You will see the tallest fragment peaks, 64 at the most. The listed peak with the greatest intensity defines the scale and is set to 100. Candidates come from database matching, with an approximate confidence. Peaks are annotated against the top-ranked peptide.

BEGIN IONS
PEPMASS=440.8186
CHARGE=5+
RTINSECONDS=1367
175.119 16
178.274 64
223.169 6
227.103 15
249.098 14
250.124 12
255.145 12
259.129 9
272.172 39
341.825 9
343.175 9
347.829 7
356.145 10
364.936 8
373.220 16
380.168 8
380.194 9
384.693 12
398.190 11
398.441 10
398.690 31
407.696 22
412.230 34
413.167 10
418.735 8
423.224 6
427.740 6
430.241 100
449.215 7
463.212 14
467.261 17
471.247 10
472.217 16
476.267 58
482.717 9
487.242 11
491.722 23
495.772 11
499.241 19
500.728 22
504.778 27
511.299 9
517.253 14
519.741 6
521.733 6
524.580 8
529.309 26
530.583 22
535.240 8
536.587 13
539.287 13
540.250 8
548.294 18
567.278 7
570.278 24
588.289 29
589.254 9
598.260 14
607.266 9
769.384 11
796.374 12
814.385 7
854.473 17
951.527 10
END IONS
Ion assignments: 175.119: y1+ | 227.103: internal PE | 249.098: b2-H2O+ | 250.124: b4-H2O++ | 255.145: y2-NH3+ | 259.129: b4++ | 272.172: y2+ | 343.175: b6++ | 356.145: internal PEE | 373.220: y3+ | 380.194: b3+ | 398.690: b7-H2O++ | 407.696: b7++ | 412.230: y4-H2O+ | 413.167: internal PEEG | 427.740: y8-H2O++ | 430.241: y4+ | 463.212: b8-H2O++ | 472.217: b8++ | 476.267: y9-H2O++ | 491.722: b9-H2O++ | 499.241: b4-H2O+ | 500.728: b9++ | 504.778: y10-H2O++ | 511.299: y5-H2O+ | 517.253: b4+ | 529.309: y5+ | 535.240: b10-H2O++ | 548.294: y11-H2O++ | 570.278: b5-H2O+ | 588.289: b5+ | 607.266: b12-H2O++ | 796.374: b7-H2O+ | 814.385: b7+ | 854.473: y8-H2O+ | 951.527: y9-H2O+
Top hit: EHLHAPEEGSSGPLTEVGTPR
Estimated probability: 99%
Molecular formula: C93H146N28O34
Calculated monoisotopic mass: 2199.0556 Da
Share of listed intensity explained: 69%
Backbone bonds with an ion: 12 of 20
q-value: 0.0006
Protein: DNA replication licensing factor MCM3 (MCM3, P24279)
Location: 850-870
Species: Saccharomyces cerevisiae

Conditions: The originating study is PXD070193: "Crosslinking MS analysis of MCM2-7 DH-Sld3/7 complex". Sample origin: Saccharomyces cerevisiae. Recorded for this sample: run type: fraction series; material: purified MCM2-7 double hexamer-Sld3/Sld7 protein complex; treatment: BS3 crosslinking; dose: 5 mM BS3; extract: tryptic peptides, size exclusion enriched crosslinked peptides; fraction: SEC fraction 9. Enzymatic digestion was performed using trypsin. The instrument was Orbitrap Fusion Lumos.